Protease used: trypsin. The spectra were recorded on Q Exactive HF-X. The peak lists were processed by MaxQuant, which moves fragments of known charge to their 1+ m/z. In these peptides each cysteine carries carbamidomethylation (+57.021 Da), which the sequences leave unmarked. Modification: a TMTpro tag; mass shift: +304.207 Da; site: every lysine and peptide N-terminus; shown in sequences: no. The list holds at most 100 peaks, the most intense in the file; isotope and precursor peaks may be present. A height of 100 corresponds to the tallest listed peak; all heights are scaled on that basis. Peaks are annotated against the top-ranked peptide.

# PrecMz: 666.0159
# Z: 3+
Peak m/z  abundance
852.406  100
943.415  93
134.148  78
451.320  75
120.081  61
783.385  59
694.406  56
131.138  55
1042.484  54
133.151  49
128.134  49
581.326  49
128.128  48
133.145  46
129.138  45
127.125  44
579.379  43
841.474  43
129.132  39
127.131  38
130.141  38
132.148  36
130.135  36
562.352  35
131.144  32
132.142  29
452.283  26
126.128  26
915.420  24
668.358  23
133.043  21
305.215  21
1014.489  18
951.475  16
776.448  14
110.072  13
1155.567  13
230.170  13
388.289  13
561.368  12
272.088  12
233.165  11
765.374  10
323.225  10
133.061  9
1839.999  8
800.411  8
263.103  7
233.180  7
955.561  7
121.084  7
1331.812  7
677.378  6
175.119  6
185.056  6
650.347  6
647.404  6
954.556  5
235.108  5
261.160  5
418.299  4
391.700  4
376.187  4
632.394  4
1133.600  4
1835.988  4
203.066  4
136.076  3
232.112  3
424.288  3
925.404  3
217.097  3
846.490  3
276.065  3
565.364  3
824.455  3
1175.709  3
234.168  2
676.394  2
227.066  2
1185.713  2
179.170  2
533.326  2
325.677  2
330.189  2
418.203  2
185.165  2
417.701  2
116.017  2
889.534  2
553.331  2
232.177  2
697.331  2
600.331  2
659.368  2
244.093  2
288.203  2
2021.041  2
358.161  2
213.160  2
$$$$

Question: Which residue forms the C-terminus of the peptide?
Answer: Lysine (K)

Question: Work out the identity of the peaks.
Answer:
451.32: y1 +K
579.38: y2 +Q
694.41: y3 +D
841.47: y4 +F
954.56: y5 +L
452.28: b1 +F
581.33: b2 +E
668.36: b3 +S
783.39: b4 +D
943.42: b5 +C
1042.48: b6 +V
1155.57: b7 +L
561.37: y2-H2O
562.35: y2-NH3
676.39: y3-H2O
677.38: y3-NH3
824.46: y4-NH3
650.35: b3-H2O
765.37: b4-H2O
925.40: b5-H2O
424.29: a1
553.33: a2
915.42: a5
1014.49: a6
185.06: internal SD-H2O
185.17: internal VL-CO
203.07: internal SD
213.16: internal VL
233.17: internal LF-CO
235.11: internal FD-CO
244.09: internal DQ
261.16: internal LF
263.10: internal FD
276.07: internal DC
376.19: internal LFD
120.08: immonium F
133.04: immonium C(cam)
305.22: tag ion
126.13: reporter
127.13: reporter
127.13: reporter
128.13: reporter
128.13: reporter
129.13: reporter
129.14: reporter
130.14: reporter
130.14: reporter
131.14: reporter
131.14: reporter
132.14: reporter
132.15: reporter
133.15: reporter
133.15: reporter
134.15: reporter
121.08: immonium F iso1
234.17: internal LF-CO iso1

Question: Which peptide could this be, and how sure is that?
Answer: {"FESDCVLFDQK": "99%"}

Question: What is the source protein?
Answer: Alpha-2-HS-glycoprotein (AHSG, A0A9F2WAQ5), residues 248 to 258.

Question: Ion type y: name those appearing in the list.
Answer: y1, y2, y3, y4 and y5.

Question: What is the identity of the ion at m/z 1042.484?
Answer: The ion b6 gives the peak at m/z 1042.484; it corresponds to the first 6 residues (FESDCV), charge 1+.